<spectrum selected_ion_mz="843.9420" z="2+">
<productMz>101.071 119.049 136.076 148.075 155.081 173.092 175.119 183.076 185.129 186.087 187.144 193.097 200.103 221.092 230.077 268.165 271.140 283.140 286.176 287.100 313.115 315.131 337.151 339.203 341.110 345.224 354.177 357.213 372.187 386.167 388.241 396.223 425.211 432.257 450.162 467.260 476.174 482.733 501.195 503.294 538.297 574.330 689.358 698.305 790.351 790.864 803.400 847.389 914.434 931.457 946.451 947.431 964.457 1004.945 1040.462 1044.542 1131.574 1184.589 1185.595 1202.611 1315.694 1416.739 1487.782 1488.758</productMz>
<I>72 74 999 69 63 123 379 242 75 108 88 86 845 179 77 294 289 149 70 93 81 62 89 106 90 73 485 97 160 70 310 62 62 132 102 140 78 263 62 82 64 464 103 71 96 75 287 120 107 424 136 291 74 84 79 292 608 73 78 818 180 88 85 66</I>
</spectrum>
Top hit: AQATIASLQNDAASGLR
How sure: 99%
Runners-up: n/a
Molecular formula: C69H119N23O26
Theoretical neutral mass: 1685.8697 Da
Backbone bonds with an ion: 14 of 16
Organism: Neurospora crassa
Precursor neutral mass: 1685.869 Da
Order taken from the database: A1-Q2, G15-L16
Interpreted peaks: 101.071 immonium Q, 155.081 internal-AT-H2O, 173.092 internal-AT, 175.119 y1, 183.076 b2-NH3, 185.129 internal-IA, 200.103 b2, 230.077 internal-ND, 268.165 internal-ATI-H2O, 271.140 b3, 286.176 internal-ATI, 345.224 y3, 354.177 b4-H2O, 357.213 internal-ATIA, 372.187 b4, 432.257 y4, 467.260 b5-H2O, 503.294 y5, 538.297 b6-H2O, 574.330 y6, 689.358 y7, 803.400 y8, 914.434 y9-NH3, 931.457 y9, 1044.542 y10, 1131.574 y11, 1184.589 b12, 1185.595 y12-NH3, 1202.611 y12, 1315.694 y13, 1416.739 y14, 1487.782 y15

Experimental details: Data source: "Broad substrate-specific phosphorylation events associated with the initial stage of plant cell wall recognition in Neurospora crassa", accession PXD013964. Sample source (organism): Neurospora crassa. The enzyme used for digestion was trypsin. Data acquired on Q Exactive.